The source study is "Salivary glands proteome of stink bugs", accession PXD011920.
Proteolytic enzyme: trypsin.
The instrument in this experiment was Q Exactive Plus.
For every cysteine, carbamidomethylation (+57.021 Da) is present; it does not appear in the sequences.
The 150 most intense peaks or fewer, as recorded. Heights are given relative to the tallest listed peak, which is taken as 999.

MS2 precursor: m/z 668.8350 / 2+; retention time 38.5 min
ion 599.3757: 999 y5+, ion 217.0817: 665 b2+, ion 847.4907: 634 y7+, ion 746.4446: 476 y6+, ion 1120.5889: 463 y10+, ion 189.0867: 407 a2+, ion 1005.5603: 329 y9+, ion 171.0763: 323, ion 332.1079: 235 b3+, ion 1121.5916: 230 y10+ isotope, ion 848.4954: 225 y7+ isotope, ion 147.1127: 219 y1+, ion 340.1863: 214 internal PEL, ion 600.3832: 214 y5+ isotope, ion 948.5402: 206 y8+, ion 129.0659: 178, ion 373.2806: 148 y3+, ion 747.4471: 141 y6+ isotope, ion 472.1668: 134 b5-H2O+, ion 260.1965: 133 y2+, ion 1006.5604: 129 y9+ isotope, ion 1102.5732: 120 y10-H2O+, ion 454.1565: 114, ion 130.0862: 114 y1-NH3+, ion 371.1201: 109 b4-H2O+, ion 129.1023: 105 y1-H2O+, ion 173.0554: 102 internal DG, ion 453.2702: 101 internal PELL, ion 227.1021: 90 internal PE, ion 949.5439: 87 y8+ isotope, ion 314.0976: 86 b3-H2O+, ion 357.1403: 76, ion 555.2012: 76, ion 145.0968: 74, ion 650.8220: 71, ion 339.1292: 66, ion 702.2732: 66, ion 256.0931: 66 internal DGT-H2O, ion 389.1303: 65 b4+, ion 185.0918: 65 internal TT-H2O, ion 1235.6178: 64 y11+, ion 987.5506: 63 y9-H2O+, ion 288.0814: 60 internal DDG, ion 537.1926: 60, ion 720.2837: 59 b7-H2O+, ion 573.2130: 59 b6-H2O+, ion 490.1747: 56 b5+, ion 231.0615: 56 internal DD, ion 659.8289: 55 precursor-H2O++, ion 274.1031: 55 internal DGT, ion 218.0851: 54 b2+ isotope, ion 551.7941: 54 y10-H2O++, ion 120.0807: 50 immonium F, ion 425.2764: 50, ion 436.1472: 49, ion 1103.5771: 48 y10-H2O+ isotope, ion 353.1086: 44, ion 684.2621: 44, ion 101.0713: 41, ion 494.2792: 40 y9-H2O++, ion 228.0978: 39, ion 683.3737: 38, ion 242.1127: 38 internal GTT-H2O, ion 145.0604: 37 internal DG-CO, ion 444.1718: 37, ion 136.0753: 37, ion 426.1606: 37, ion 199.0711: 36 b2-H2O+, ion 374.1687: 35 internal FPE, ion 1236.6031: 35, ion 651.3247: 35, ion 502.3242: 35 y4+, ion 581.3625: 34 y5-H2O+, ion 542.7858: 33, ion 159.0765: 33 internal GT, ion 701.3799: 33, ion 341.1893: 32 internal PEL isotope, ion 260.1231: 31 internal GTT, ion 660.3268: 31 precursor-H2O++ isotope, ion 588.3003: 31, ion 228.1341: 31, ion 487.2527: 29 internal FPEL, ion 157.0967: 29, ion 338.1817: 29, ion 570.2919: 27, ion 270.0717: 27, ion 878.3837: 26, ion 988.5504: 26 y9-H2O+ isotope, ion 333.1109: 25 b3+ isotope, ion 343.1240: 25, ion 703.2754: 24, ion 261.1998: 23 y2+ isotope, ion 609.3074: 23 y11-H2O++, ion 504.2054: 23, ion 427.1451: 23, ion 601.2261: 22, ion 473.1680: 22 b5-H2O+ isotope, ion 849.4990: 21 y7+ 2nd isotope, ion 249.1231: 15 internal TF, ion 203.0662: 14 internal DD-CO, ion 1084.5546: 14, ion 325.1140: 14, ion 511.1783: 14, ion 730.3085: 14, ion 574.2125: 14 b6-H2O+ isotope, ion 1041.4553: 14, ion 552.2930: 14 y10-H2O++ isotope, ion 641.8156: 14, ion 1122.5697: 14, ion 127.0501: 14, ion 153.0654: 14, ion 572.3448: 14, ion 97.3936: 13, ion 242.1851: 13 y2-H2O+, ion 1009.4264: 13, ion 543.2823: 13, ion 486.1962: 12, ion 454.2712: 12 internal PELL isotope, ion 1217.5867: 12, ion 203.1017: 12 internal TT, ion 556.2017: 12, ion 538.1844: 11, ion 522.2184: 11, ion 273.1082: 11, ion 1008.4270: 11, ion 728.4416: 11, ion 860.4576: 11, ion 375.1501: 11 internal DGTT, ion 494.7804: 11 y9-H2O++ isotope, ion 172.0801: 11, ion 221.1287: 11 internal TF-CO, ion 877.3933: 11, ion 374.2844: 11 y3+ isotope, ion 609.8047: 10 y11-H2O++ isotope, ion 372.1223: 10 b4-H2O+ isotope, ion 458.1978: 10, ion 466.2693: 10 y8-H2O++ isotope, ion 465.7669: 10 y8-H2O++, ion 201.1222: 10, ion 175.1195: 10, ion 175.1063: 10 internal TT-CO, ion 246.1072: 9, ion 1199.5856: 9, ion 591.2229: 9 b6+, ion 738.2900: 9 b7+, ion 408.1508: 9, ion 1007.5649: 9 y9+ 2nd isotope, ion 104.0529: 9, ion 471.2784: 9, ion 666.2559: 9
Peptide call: TDDGTTFPELLK (0.99)
Modifications: none; Calculated mass: 1335.6558 Da; Error: -0.3 ppm; Backbone bonds with an ion: 11 of 11; Measured neutral mass: 1335.655 Da